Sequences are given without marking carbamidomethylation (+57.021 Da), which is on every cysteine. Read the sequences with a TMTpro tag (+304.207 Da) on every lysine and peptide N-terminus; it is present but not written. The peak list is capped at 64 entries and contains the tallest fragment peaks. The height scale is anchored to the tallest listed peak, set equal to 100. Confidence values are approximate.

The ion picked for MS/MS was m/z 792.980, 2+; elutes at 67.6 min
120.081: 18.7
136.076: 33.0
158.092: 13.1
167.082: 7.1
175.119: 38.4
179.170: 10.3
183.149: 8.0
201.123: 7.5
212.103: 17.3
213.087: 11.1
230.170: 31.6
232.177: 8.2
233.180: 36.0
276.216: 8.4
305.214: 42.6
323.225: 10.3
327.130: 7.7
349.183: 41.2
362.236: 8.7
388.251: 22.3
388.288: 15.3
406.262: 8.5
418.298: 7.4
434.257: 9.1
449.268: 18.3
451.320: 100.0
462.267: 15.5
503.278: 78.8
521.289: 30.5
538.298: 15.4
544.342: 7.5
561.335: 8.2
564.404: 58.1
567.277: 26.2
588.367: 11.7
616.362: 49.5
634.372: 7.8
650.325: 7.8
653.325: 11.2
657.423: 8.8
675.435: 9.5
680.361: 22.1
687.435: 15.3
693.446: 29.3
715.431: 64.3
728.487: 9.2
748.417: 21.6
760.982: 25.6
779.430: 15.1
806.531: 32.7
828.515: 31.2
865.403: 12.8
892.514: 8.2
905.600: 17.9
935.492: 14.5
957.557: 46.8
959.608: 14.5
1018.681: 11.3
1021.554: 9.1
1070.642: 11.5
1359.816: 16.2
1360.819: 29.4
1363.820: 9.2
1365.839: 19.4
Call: M[Oxidation]DLVLELK
Confidence: 99%
Modifications: oxidation on M1 | Formula: C59[13C]14H127N11[15N]4O20S | Monoisotopic mass: 1583.9454 Da | Share of listed intensity explained: 50% | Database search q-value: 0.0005 | Neutral mass: 1583.945 Da | Stretches of unproven order: M1-D2
Ions assigned:
120.081: 18.7 <none>
136.076: 33.0 <none>
158.092: 13.1 <none>
167.082: 7.1 <none>
175.119: 38.4 <none>
179.170: 10.3 <none>
183.149: 8.0 <none>
201.123: 7.5 <none>
212.103: 17.3 <none>
213.087: 11.1 <none>
230.170: 31.6 <none>
232.177: 8.2 <none>
233.180: 36.0 <none>
276.216: 8.4 <none>
305.214: 42.6 <cleaved tag>
323.225: 10.3 <none>
327.130: 7.7 <none>
349.183: 41.2 <none>
362.236: 8.7 <none>
388.251: 22.3 <none>
388.288: 15.3 <none>
406.262: 8.5 <none>
418.298: 7.4 <none>
434.257: 9.1 <none>
449.268: 18.3 <none>
451.320: 100.0 <y1>
462.267: 15.5 <none>
503.278: 78.8 <b2-CH4SO>
521.289: 30.5 <none>
538.298: 15.4 <none>
544.342: 7.5 <none>
561.335: 8.2 <none>
564.404: 58.1 <y2>
567.277: 26.2 <b2>
588.367: 11.7 <none>
616.362: 49.5 <b3-CH4SO>
634.372: 7.8 <none>
650.325: 7.8 <none>
653.325: 11.2 <none>
657.423: 8.8 <none>
675.435: 9.5 <y3-H2O>
680.361: 22.1 <b3>
687.435: 15.3 <none>
693.446: 29.3 <y3>
715.431: 64.3 <b4-CH4SO>
728.487: 9.2 <none>
748.417: 21.6 <none>
760.982: 25.6 <precursor-CH4SO++>
779.430: 15.1 <b4>
806.531: 32.7 <y4>
828.515: 31.2 <b5-CH4SO>
865.403: 12.8 <none>
892.514: 8.2 <b5>
905.600: 17.9 <y5>
935.492: 14.5 <none>
957.557: 46.8 <b6-CH4SO>
959.608: 14.5 <none>
1018.681: 11.3 <y6>
1021.554: 9.1 <b6>
1070.642: 11.5 <b7-CH4SO>
1359.816: 16.2 <none>
1360.819: 29.4 <none>
1363.820: 9.2 <none>
1365.839: 19.4 <none>

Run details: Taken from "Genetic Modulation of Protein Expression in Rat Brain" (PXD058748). Organism of origin: Rattus norvegicus. The proteins underwent trypsin digestion. For these measurements the instrument was Orbitrap Fusion and fragmentation was done by HCD.